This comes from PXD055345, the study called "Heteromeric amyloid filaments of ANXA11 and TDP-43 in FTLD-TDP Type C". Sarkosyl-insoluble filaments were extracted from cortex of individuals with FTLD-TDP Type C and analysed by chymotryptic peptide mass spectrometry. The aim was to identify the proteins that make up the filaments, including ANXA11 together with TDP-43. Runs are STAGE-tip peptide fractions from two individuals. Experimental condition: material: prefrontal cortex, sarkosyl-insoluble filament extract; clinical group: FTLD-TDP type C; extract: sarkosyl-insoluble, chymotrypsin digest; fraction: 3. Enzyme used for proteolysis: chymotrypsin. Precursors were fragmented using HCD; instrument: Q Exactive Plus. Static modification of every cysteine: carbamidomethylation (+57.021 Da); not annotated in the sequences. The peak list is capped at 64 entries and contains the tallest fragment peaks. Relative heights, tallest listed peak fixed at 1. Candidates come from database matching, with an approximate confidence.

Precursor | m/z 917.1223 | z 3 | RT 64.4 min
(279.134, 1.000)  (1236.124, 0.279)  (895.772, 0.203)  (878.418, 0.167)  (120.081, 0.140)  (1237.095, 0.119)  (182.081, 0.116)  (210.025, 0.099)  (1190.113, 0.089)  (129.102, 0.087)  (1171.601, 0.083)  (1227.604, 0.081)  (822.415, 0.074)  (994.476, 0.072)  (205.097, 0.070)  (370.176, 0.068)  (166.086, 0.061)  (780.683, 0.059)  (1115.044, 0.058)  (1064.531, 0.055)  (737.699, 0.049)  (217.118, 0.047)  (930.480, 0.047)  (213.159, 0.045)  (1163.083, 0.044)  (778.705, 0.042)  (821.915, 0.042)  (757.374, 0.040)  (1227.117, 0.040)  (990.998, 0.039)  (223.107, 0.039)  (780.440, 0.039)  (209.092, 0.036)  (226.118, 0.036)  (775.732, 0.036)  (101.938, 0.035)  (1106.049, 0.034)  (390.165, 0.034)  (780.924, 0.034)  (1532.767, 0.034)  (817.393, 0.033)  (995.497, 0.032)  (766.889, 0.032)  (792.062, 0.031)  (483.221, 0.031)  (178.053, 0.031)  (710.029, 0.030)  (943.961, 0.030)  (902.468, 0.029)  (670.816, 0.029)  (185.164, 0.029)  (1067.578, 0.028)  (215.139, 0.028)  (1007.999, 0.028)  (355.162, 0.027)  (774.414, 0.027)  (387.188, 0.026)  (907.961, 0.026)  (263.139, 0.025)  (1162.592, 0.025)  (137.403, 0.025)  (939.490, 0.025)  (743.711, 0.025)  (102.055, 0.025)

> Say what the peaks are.
182.081 y1+ +Y; 279.134 y2+ +P; 387.188 b4+; 774.414 b7+ +KKM; 902.468 b8+ +Q; 1532.767 b13+; 766.889 b13++; 943.961 b16++ +PQE; 1007.999 b17++ +Q; 1064.531 b18++ +L; 1115.044 b19++ +T; 1171.601 b20++ +L; 1236.124 b21++ +E; 390.165 y3-H2O+; 1106.049 b19-H2O++; 1162.592 b20-H2O++; 1163.083 b20-NH3++; 1227.117 b21-H2O++; 1227.604 b21-NH3++; 215.139 internal-LT; 226.118 internal-PQ; 355.162 internal-PQE; 483.221 internal-PQEQ; 102.055 Imm-E

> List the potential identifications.
ASEVKKMQQENMKPQEQLTLEPY
Confidence in the match: 99%
Competing matches: n/a

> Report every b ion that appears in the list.
b4, b7, b8, b13, b16, b17, b18, b19, b20 and b21.

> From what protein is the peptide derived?
rRNA 2'-O-methyltransferase fibrillarin (FBL, P22087), residues 280 to 302.

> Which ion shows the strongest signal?
The m/z 279.134 peak is y2+, meaning the last 2 residues (PY), charge 1+.